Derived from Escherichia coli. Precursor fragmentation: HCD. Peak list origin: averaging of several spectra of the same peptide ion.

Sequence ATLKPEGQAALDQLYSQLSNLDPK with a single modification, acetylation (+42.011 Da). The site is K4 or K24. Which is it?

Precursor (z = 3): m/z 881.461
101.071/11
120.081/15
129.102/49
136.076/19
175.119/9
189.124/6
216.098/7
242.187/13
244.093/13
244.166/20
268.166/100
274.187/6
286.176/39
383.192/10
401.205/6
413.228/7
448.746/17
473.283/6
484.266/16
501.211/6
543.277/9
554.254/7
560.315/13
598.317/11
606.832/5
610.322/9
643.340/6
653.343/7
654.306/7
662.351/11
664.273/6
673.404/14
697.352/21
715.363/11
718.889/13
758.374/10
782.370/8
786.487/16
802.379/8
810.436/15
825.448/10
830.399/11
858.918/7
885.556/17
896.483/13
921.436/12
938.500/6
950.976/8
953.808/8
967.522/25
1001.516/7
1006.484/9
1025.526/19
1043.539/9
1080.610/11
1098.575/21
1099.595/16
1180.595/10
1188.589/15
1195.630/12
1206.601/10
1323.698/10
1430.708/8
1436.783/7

Supporting ion data: b10++ at 484.266, b14++ at 718.889 and b10 at 967.522. Fit: K24, not K4. The peptide is ATLKPEGQAALDQLYSQLSNLDPK[Acetyl], with the modification on K24.

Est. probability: 99%
Fragment ions:
101.071	imm Q
136.076	imm Y
189.124	y1
216.098	int(SQ)
242.187	int(LK)
244.093	int(DQ)
268.166	b3-H2O
286.176	b3
383.192	y3-H2O
401.205	y3
413.228	b8++
448.746	b9++
484.266	b10++
554.254	int(PEGQAA)
598.317	b12++
610.322	y5-H2O
653.343	b13-H2O++
662.351	b13++
697.352	y6-H2O
715.363	y6
718.889	b14++
810.436	y7-H2O
825.448	b8
896.483	b9
938.500	y8-H2O
967.522	b10
1025.526	y9-H2O
1043.539	y9
1080.610	b11
1188.589	y10-H2O
1195.630	b12
1206.601	y10
1323.698	b13
1430.708	y12-NH3
1436.783	b14